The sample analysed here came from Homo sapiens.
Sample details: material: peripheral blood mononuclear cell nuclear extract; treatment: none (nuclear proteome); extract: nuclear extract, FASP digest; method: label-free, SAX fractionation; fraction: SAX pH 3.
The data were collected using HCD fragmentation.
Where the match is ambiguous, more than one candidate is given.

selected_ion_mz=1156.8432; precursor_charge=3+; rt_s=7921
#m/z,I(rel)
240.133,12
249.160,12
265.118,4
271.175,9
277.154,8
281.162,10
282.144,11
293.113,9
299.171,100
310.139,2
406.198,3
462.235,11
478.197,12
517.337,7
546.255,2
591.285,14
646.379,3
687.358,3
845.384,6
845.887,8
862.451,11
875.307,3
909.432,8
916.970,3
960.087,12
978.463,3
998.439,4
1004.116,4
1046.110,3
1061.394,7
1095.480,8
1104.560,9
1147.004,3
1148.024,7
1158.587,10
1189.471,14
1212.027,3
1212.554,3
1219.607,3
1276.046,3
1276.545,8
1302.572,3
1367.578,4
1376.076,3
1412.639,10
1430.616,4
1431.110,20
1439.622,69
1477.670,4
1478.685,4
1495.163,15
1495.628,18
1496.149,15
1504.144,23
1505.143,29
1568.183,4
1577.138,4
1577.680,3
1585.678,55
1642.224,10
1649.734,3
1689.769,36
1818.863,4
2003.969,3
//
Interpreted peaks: 517.337 (y4), 646.379 (y5), 862.451 (y7), 1104.560 (y9), 1219.607 (y10), 1477.670 (y12), 1689.769 (y14), 845.384 (y14 2+), 909.432 (y15 2+), 2003.969 (y16), 1147.004 (y18 2+), 1276.046 (y20 2+), 1439.622 (y23 2+), 1504.144 (y24 2+), 1585.678 (y25 2+), 1642.224 (y26 2+), 299.171 (b3), 462.235 (b4), 591.285 (b5), 1430.616 (y23-H2O 2+), 1431.110 (y23-NH3 2+), 1495.163 (y24-H2O 2+), 1495.628 (y24-NH3 2+), 1577.138 (y25-NH3 2+), 281.162 (b3-H2O), 282.144 (b3-NH3), 271.175 (a3), 249.160 (int IY-CO), 265.118 (int YE-CO), 277.154 (int IY), 293.113 (int YE), 406.198 (int IYE), 845.887 (y14 2+ isotope), 1276.545 (y20 2+ isotope), 1478.685 (y12 isotope)
Leading candidate: NAIYEPTEEEC[Carbamidomethyl]EWKPDEEDEISEELKEK
Probability correct: 99%
PTMs: carbamidomethylation on C11
Molecular formula: C148H222N34O60S
Matched intensity: 73%
Backbone bonds with an ion: 15 of 27
Species: Homo sapiens
Neutral mass: 3467.508 Da
Order not shown by the fragments: N1-A2, P6-E8, C11-E12, P15-D16, E20-I21, S22-E23, L25-K28